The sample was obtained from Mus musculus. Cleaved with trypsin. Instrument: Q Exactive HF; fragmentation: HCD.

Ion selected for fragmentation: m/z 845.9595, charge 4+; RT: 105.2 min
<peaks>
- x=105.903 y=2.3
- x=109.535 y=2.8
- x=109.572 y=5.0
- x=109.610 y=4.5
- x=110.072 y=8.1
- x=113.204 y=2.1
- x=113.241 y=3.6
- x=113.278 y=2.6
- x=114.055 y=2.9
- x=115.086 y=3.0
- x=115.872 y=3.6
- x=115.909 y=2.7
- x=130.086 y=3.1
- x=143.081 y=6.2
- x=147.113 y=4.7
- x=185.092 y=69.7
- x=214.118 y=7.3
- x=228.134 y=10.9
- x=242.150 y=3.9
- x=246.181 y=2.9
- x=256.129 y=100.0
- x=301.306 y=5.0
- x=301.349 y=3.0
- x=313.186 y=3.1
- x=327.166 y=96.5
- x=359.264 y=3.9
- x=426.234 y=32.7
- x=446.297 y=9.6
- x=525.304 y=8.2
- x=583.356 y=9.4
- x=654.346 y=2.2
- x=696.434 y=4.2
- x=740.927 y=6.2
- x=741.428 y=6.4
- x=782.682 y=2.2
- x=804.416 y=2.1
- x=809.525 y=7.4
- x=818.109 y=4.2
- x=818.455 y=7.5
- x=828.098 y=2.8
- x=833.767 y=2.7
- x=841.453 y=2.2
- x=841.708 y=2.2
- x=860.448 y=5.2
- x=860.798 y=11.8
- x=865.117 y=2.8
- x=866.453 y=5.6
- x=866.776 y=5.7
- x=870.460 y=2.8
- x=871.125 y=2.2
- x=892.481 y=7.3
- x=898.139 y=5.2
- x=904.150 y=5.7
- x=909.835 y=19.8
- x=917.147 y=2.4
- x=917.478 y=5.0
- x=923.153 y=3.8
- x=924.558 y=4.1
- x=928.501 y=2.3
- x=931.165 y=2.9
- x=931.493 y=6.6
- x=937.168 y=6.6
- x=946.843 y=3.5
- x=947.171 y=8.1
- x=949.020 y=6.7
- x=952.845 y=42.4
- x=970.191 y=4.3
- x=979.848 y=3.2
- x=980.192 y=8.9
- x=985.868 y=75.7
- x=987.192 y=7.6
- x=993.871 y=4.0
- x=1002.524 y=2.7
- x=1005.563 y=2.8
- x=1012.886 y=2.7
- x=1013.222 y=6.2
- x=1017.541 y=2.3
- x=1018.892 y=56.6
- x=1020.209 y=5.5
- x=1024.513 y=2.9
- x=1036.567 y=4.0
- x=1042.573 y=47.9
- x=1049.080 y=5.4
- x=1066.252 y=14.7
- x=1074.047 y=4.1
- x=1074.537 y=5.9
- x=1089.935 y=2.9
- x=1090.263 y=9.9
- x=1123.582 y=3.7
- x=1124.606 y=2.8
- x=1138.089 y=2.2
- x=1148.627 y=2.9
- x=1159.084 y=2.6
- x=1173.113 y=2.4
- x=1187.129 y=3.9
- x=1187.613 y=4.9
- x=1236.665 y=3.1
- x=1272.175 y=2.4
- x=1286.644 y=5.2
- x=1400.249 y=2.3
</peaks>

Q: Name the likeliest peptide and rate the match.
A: (ac)-AAAAVVEFQRAQSLLSTDREASIDILHSIVK (prob. 99%)

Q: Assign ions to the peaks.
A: y1 +K (147.113), y2 +V (246.181), y3 +I (359.264), y4 +S (446.297), y5 +H (583.356), y6 +L (696.434), y7 +I (809.525), y8 +D (924.558), y13++ (740.927), y16++ +STD (892.481), y17++ +L (949.020), y18++ +L (1005.563), y19++ +S (1049.080), y21++ +AQ (1148.627), y23+++ +QR (860.798), y24+++ +F (909.835), y25+++ +E (952.845), y26+++ +V (985.868), y27+++ +V (1018.892), y28+++ +A (1042.573), y29+++ +A (1066.252), y30+++ +A (1089.935), b1 +(ac)-A (114.055), b2 +A (185.092), b3 +A (256.129), b4 +A (327.166), b5 +V (426.234), b6 +V (525.304), b7 +E (654.346), b24++ (1286.644), y1-NH3 (130.086), a3 (228.134), precursor-H2O++++ (841.453), precursor-NH3++++ (841.708), internal AA-CO (115.086), internal AA (143.081), internal AAA (214.118), internal AAV (242.150), internal AAAV (313.186), immonium H (110.072), y13++ iso1 (741.428), y30+++ iso1 (1090.263)